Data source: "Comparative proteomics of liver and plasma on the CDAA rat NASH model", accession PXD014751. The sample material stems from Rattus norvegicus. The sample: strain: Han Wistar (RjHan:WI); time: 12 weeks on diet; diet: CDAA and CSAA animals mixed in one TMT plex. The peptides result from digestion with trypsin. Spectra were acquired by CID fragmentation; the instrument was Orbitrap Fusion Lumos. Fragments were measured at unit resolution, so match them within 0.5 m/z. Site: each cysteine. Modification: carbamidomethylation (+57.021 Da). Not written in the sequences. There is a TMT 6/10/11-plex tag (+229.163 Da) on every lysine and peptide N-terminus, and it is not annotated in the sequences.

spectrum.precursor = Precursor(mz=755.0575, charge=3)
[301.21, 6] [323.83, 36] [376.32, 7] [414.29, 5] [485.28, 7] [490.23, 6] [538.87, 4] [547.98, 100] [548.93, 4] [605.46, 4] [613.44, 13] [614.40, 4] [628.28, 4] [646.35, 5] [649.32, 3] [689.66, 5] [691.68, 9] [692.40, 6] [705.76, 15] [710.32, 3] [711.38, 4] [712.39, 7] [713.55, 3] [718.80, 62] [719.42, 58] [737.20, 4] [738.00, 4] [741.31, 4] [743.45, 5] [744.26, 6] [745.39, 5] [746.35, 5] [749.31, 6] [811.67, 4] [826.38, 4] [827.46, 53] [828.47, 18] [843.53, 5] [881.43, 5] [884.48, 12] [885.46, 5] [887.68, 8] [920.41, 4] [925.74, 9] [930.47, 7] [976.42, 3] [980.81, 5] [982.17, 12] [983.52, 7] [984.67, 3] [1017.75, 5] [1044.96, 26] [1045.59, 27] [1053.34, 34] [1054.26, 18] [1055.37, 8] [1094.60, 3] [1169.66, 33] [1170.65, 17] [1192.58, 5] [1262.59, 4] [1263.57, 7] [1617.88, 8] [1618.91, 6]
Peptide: ALAQVDGVADFSVDRWER
Probability correct: 99%
Alternatives: none close
Modified residues: only the fixed ones; Formula: C97[13C]4H156N27[15N]O31; Monoisotopic mass: 2262.1596 Da; Error: -3.9 ppm; Protein: Oxygen-dependent coproporphyrinogen-III oxidase, mitochondrial (Cpox, Q3B7D0); Taxon: Rattus norvegicus; Neutral mass: 2262.151 Da
Assigned peaks: 490.23 y3, 646.35 y4, 323.83 y4++, 1094.60 y8, 547.98 y8++, 605.46 y9++, 718.80 y12++, 826.38 y14++, 925.74 y16++, 982.17 y17++, 301.21 b1, 414.29 b2, 485.28 b3, 613.44 b4, 712.39 b5, 827.46 b6, 884.48 b7, 983.52 b8, 1169.66 b10, 1617.88 b14, 887.68 b15++, 1044.96 b17++, 628.28 y4-H2O, 744.26 y5-NH3, 930.47 y7-NH3, 1262.59 y10-H2O, 1263.57 y10-NH3, 614.40 b4 iso1, 713.55 b5 iso1, 828.47 b6 iso1, 885.46 b7 iso1, 984.67 b8 iso1, 1170.65 b10 iso1, 1618.91 b14 iso1